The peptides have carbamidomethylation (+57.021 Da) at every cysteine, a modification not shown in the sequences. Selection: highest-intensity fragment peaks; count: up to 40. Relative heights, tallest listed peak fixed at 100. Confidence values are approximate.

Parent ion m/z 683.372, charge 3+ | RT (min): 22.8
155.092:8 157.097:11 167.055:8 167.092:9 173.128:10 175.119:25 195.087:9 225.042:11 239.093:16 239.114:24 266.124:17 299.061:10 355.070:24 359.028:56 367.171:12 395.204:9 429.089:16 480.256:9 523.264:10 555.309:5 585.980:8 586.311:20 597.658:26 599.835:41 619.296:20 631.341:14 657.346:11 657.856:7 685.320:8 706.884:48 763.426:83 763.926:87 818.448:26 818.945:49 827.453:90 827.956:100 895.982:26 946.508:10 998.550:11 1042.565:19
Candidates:
* [Carbamyl]-ITHQIVDRPGQQTSVIGR | 0.99
Modifications: carbamylation on the N-terminus; Elemental formula: C86H146N30O28; Share of listed intensity explained: 74%; Cleavages seen: 9 of 17; Residues whose order the peaks leave open: P9-G17
Peak labels:
155.092 8 ?
157.097 11 b1
167.055 8 ?
167.092 9 ?
173.128 10 ?
175.119 25 y1
195.087 9 ?
225.042 11 ?
239.093 16 ?
239.114 24 internal-TH
266.124 17 internal-HQ
299.061 10 ?
355.070 24 ?
359.028 56 ?
367.171 12 internal-THQ
395.204 9 b3
429.089 16 ?
480.256 9 internal-THQI
523.264 10 b4
555.309 5 ?
585.980 8 ?
586.311 20 ?
597.658 26 y16(3+)
599.835 41 y11(2+)
619.296 20 ?
631.341 14 y17(3+)
657.346 11 y12(2+)
657.856 7 ?
685.320 8 ?
706.884 48 y13(2+)
763.426 83 y14(2+)
763.926 87 y14(2+)+i
818.448 26 y15-H2O(2+)
818.945 49 y15-NH3(2+)
827.453 90 y15(2+)
827.956 100 y15(2+)+i
895.982 26 y16(2+)
946.508 10 y17(2+)
998.550 11 ?
1042.565 19 y10

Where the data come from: organism=Homo sapiens. Conditions of this sample: material: lung tissue; clinical group: lung squamous cell carcinoma tumor; method: label-free LC-MS/MS, Q Exactive, basic reversed-phase fractionation; fraction: bRPLC fraction 08. The peptides come from proteins digested with trypsin. The spectra were recorded with HCD fragmentation.